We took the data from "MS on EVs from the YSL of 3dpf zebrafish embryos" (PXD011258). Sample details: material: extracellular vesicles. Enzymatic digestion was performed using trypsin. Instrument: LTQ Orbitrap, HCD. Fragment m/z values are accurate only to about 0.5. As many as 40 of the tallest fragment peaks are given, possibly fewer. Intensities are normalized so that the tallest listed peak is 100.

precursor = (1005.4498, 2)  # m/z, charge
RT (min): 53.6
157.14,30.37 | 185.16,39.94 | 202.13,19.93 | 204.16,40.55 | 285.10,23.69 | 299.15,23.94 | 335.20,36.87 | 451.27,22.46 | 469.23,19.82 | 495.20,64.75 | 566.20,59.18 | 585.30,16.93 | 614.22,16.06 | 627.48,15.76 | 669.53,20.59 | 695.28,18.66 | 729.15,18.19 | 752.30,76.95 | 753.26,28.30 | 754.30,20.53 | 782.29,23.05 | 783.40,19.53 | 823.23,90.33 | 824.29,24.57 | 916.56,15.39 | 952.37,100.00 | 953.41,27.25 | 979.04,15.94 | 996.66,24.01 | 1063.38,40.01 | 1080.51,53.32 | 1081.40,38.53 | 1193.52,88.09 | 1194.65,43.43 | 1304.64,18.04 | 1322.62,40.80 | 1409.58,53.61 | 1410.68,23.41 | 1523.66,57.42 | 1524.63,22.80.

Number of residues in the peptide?
Length: 19 residues.

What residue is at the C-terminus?
Lysine (K)

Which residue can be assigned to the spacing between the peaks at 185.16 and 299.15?
A residue mass of 114.04, that of asparagine (N), matches the observed gap of 113.99.

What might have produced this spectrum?
ALNSTNSELQEAGEAC(+57.02)MGK
Probability: 99%

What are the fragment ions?
204.16 y2
335.20 y3
495.20 y4
566.20 y5
695.28 y6
752.30 y7
823.23 y8
952.37 y9
1080.51 y10
1193.52 y11
1322.62 y12
1409.58 y13
1523.66 y14
185.16 b2
299.15 b3
1063.38 y10-17
1304.64 y12-18
469.23 b5-18
157.14 a2
996.66 parent-18^2+
753.26 y7 iso1
824.29 y8 iso1
953.41 y9 iso1
1081.40 y10 iso1
1194.65 y11 iso1
1410.68 y13 iso1
1524.63 y14 iso1

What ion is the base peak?
m/z: 952.37 | Ion: y9 | Description: the last 9 residues (EAGEACMGK), charge 1+

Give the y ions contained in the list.
y2, y3, y4, y5, y6, y7, y8, y9, y10, y11, y12, y13 and y14.